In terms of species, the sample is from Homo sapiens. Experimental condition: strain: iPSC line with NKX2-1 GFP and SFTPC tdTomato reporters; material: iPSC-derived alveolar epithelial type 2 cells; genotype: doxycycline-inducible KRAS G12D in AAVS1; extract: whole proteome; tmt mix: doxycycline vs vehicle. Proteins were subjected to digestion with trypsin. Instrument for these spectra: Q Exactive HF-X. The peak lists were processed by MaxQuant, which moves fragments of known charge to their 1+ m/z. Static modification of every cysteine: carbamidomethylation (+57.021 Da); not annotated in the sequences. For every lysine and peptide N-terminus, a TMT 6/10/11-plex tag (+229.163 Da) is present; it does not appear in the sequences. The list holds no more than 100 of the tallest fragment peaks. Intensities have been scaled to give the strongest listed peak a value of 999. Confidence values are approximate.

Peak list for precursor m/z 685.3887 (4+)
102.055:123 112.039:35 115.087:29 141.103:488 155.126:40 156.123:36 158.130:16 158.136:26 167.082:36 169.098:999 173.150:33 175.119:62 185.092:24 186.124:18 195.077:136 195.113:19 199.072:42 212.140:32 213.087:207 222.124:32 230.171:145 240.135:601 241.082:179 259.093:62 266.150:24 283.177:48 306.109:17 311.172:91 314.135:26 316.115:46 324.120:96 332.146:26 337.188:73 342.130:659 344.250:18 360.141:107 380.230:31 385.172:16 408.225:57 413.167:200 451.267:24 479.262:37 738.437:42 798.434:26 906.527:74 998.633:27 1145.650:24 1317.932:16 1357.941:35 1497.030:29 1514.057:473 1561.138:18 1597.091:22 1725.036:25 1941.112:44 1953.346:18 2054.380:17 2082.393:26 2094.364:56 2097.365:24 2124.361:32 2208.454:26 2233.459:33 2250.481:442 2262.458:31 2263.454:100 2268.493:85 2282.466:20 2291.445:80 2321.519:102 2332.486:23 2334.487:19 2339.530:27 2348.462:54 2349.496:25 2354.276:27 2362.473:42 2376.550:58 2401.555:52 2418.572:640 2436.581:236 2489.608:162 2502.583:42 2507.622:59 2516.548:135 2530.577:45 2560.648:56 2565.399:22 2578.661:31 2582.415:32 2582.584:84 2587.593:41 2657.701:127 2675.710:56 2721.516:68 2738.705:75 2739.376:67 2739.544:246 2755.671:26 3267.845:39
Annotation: 175.119 -> y1+ +R; 998.633 -> y7+; 1725.036 -> y14+; 1941.112 -> y16+ +TD; 798.434 -> b5+; 102.055 -> imm E; 230.171 -> cleaved tag
Proposed sequence: RPAEDTDRETVAGIPNKVGVR (60%) / other (40%)
Precursor neutral mass: 2737.526 Da